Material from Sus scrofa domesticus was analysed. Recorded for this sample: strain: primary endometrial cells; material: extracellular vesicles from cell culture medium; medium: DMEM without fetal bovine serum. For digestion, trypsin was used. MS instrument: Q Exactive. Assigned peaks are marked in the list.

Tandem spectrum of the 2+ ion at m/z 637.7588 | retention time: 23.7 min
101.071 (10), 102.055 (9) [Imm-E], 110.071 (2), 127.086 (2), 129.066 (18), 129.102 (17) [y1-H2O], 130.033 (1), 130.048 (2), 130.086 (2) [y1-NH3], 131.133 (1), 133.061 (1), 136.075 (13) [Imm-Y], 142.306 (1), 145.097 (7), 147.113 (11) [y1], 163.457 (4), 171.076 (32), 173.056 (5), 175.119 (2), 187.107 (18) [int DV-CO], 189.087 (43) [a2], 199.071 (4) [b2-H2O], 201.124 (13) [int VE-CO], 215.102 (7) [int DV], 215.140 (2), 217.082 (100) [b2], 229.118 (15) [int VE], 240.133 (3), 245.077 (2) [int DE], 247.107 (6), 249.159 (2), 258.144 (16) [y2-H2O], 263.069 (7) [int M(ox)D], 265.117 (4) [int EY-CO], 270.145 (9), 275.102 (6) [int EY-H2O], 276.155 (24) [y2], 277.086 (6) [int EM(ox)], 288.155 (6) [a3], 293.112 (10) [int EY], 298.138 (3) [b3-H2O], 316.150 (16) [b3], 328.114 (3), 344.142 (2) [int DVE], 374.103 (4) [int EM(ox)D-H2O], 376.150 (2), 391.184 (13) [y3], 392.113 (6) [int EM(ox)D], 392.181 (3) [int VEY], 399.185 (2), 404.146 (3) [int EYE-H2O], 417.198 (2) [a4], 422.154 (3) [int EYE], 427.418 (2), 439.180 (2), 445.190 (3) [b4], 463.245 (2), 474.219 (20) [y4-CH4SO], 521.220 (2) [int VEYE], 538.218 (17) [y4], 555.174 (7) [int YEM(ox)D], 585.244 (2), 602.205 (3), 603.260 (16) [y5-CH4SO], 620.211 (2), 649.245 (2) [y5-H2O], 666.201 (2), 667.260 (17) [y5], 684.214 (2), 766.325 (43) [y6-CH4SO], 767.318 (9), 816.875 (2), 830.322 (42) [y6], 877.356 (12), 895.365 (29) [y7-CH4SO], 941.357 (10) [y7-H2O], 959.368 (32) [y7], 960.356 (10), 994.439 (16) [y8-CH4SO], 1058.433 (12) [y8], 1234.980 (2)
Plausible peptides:
* TDVEYEM(ox)DEK | 0.99
Modifications: oxidation on M7; Molecular formula: C52H79N11O24S; Monoisotopic mass: 1273.5020 Da; Mass error: +0.8 ppm; Share of listed intensity explained: 79%; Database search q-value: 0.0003; Residues whose order the peaks leave open: T1-D2